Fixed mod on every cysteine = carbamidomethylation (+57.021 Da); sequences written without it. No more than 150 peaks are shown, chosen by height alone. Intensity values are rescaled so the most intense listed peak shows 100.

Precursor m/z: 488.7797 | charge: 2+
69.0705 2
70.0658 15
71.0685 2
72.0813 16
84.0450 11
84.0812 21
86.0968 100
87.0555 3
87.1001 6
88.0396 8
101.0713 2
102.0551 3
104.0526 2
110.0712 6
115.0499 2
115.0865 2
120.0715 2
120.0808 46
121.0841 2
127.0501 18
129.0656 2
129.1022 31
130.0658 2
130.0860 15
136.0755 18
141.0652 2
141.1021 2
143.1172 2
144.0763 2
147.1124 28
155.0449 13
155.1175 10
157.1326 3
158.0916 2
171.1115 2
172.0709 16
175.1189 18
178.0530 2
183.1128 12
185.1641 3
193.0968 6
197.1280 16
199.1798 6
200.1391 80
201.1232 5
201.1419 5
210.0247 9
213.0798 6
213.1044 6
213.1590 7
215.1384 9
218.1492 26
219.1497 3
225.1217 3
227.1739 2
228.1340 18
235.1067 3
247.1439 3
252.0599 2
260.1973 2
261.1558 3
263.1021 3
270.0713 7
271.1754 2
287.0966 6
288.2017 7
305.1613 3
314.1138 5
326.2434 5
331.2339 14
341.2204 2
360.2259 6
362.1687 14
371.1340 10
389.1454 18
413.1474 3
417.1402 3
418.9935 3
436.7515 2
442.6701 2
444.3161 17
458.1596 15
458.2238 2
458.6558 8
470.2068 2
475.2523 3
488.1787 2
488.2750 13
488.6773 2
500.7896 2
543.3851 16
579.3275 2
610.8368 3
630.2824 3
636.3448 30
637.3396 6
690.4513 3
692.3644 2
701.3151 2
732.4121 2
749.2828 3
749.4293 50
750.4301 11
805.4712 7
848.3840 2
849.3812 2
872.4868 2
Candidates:
1. GNDFVLLAK: 0.90
Molecular formula: C45H73N11O13 | Monoisotopic mass: 975.5389 Da | Matched intensity: 53% | Bonds covered: 7 of 8 | Precursor neutral mass: 975.545 Da
Annotation:
y(1)+ 147.11
y(2)+ 218.15
y(3)+ 331.23
y(4)+ 444.32
y(5)+ 543.39
y(6)+ 690.45
y(7)+ 805.47
b(2)+ 172.07
b(3)+ 287.10
y(1)-H2O+ 129.10
y(1)-NH3+ 130.09
y(2)-H2O+ 200.14
y(2)-NH3+ 201.12
b(2)-NH3+ 155.04
b(3)-NH3+ 270.07
b(4)-NH3+ 417.14
a(2)+ 144.08
internal-VLL 326.24
internal-FVL 360.23
internal-DFV 362.17
internal-DFVL 475.25
imm(V) 72.08
imm(K-NH3) 84.08
imm(L/I) 86.10
imm(N) 87.06
imm(D) 88.04
imm(F) 120.08
imm(L/I) isotope 87.10
imm(F) isotope 121.08
y(2)-H2O+ isotope 201.14

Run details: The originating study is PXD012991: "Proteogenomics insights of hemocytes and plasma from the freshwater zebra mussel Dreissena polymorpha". Sample organism: Dreissena polymorpha. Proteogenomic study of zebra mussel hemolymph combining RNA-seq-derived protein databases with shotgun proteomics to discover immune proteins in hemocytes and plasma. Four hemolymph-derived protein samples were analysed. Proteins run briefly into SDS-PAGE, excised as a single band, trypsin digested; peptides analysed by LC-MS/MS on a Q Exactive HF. Cleavage enzyme: trypsin.